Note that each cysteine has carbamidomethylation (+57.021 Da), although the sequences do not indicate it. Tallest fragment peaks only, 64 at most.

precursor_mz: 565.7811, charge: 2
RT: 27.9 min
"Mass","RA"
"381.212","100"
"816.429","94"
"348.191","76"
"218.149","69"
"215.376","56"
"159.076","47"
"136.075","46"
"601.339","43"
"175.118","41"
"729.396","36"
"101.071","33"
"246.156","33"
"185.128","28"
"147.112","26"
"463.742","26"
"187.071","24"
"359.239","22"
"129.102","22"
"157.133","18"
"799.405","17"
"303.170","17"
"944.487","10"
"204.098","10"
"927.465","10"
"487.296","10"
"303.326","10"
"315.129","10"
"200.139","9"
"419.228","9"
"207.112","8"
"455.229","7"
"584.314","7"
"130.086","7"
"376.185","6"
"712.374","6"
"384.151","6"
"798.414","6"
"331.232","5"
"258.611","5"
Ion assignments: 175.118 y1 +R, 246.156 y2 +A, 359.239 y3 +I, 487.296 y4 +Q, 601.339 y5 +N, 729.396 y6 +Q, 816.429 y7 +S, 944.487 y8 +Q, 187.071 b2 +DA, 315.129 b3 +Q, 584.314 y5-NH3, 712.374 y6-NH3, 798.414 y7-H2O, 799.405 y7-NH3, 927.465 y8-NH3, 463.742 y8-H2O 2+, 384.151 b4-H2O, 159.076 a2, 157.133 internal IA-CO, 185.128 internal IA, 101.071 Q immonium
Candidate sequences:
- DAQSQNQIAR, 99%
Modifications: none; Theoretical neutral mass: 1129.5476 Da; Mass error: +0.0 ppm; Backbone bonds with an ion: 8 of 9; Cleavage: one end was not made by the enzyme

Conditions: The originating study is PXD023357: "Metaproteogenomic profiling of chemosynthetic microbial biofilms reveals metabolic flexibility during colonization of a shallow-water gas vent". Proteins extracted in Laemmli buffer with DTT, sonication, 95 °C, then urea; SDS-PAGE in-gel tryptic digest; label-free nanoLC-MS/MS on C18 with Q Exactive HF, data-dependent top-20 HCD; X!Tandem search against metagenomes. Experimental condition: organism: microbial mat metagenome (Epsilon- and Gammaproteobacteria); material: filamentous microbial biofilm; setting: shallow-water marine gas vent, about 3 m depth; extract: total protein, Laemmli buffer and urea, in-gel trypsin digest; method: label-free nanoLC-MS/MS, C18, Q Exactive HF, data-dependent acquisition. Protein cleavage by trypsin.